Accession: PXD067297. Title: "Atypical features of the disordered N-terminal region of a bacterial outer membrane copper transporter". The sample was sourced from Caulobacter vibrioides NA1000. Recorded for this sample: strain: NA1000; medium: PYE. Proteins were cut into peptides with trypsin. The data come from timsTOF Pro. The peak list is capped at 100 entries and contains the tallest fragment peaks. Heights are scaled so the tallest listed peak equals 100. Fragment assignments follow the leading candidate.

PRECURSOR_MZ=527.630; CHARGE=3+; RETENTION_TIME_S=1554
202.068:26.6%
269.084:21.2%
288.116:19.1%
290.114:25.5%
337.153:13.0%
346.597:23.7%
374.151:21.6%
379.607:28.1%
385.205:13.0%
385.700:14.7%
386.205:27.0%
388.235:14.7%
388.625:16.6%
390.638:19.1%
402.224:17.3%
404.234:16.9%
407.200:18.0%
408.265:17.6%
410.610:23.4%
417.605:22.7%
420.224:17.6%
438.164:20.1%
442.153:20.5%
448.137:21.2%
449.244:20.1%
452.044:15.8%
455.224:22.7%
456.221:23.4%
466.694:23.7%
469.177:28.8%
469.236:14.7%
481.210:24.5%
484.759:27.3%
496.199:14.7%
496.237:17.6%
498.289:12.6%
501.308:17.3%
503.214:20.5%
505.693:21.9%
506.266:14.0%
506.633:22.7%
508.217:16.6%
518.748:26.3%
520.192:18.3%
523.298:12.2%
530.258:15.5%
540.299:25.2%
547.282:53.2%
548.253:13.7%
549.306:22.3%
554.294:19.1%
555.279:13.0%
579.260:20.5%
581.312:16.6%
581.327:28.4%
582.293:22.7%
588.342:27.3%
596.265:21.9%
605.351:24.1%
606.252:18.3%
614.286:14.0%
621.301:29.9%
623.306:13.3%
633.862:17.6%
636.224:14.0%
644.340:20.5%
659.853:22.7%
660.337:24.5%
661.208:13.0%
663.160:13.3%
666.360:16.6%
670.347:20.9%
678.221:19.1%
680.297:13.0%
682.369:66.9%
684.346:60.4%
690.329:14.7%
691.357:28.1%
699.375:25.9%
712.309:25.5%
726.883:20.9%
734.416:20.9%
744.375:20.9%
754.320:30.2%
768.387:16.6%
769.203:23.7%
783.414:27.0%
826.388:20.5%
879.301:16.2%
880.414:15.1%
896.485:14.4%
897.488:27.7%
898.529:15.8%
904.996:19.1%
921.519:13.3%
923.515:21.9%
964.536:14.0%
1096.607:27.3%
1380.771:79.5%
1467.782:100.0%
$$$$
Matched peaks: {"y4": 547.282, "y5": 684.346, "y6": 783.414, "y7": 896.485, "y8++": 498.289, "y9": 1096.607, "y10++": 605.351, "y11++": 633.862, "y12": 1380.771, "y13": 1467.782, "y4-NH3": 530.258, "y9-NH3++": 540.299, "y12-NH3++": 682.369, "internal-NGLT": 386.205}
Peptide: LSNGLTVIVHEDRK (confidence 0.99)
Elemental formula: C68H117N21O22
Theoretical neutral mass: 1579.8682 Da
Share of listed intensity explained: 24%
Bonds covered: 10 of 13
Protein match: M16 family peptidase (CCNA_02661, A0A0H3CB39)
Measured neutral mass: 1579.868 Da
Residues whose order the peaks leave open: E11-K14